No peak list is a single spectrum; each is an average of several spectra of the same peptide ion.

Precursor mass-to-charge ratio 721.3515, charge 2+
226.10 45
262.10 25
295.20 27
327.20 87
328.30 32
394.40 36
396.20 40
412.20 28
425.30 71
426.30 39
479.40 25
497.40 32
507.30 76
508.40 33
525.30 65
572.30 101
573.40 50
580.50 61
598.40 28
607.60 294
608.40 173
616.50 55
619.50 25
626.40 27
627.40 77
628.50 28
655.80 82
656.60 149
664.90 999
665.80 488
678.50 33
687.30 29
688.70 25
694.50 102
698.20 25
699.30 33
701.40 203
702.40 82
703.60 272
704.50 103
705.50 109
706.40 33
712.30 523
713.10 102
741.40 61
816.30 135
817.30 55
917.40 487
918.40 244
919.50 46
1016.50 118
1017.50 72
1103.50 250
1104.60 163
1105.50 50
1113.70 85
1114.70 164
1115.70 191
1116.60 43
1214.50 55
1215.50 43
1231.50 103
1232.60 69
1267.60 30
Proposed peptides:
1. IPQSVTDEFYSR	firm
Monoisotopic mass: 1440.6885 Da
Matched intensity: 57%
Cleavages seen: 11 of 11
Stretches of unproven order: none
Labelled peaks:
ion	m/z
y2	262.10
y3	425.30
a5	497.40
b5-H2O	507.30
b5	525.30
y4	572.30
y4 isotope	573.40
a6	598.40
b6	626.40
y11-H2O^2+	655.80
y11^2+	664.90
y5	701.40
y5 isotope	702.40
parent-H2O^2+	712.30
b7	741.40
y6	816.30
y6 isotope	817.30
y7	917.40
y7 isotope	918.40
y8	1016.50
b9	1017.50
y9	1103.50
y9 isotope	1104.60
y10-NH3	1214.50
y10-NH3 isotope	1215.50
y10	1231.50
y10 isotope	1232.60
b11	1267.60

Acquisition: Organism(s): Rattus norvegicus. The method of fragmentation was CID. Expect fragment mass errors of up to 0.5 m/z.